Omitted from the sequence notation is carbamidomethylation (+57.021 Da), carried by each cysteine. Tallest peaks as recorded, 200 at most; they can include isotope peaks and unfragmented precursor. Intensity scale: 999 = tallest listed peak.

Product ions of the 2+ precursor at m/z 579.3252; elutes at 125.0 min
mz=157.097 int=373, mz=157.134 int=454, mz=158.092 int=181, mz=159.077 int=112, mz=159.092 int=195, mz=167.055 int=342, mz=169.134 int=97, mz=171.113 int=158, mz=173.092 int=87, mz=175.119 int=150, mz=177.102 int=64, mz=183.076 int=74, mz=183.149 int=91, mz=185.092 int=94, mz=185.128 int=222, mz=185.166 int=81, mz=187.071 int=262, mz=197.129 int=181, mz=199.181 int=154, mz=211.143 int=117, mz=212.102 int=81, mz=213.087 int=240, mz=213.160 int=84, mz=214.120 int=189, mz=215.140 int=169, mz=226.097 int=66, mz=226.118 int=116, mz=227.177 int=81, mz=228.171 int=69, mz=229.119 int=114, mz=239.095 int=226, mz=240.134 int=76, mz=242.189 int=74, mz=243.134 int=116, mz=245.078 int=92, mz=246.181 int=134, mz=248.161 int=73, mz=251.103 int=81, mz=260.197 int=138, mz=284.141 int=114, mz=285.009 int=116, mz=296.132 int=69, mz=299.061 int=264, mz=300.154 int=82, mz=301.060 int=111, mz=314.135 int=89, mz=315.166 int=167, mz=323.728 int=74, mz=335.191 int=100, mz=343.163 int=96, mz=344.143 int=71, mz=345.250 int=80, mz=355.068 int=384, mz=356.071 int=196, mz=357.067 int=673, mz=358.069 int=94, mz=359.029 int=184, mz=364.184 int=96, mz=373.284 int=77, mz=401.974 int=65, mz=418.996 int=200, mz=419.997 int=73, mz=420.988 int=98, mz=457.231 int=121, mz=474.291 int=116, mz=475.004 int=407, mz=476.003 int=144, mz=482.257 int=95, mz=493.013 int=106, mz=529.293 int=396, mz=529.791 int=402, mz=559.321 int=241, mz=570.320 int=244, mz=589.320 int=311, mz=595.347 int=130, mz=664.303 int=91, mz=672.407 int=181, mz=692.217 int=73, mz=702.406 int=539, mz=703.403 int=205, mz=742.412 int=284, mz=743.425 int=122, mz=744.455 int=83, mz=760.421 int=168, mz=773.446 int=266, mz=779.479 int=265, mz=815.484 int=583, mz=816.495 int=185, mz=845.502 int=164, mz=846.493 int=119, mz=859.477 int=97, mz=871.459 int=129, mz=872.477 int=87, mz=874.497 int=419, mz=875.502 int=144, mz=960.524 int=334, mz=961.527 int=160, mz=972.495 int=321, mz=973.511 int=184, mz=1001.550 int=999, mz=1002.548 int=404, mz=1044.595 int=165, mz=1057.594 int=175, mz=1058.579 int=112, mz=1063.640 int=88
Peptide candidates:
#1 GVGELLDEVVK | 99%
Precursor error: +1.6 ppm
Protein: GTPase Der (der, O67749)
Residues: 151-161
Protein's organism: Aquifex aeolicus
Measured neutral mass: 1156.636 Da
Interpreted peaks:
1001.55,y9
815.48,y7
702.41,y6
1002.55,y9 isotope
157.10,b2
589.32,y5
570.32,prec-H2O^2
214.12,b3
315.17,a4
246.18,y2
457.23,internal LDEV
474.29,y4
343.16,b4
300.15,internal GEL
345.25,y3
344.14,internal DEV
228.17,y2-H2O

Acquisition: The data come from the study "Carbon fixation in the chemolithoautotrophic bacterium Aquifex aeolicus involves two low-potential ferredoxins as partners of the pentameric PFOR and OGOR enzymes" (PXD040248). Source species: Aquifex aeolicus. The sample: strain: VF5; material: cells; medium: SME mineral medium with H2/CO2 and thiosulfate; time: late exponential phase; extract: soluble fraction. Enzymatic digestion was performed using trypsin. The instrument in this experiment was Q Exactive; ions were fragmented by HCD.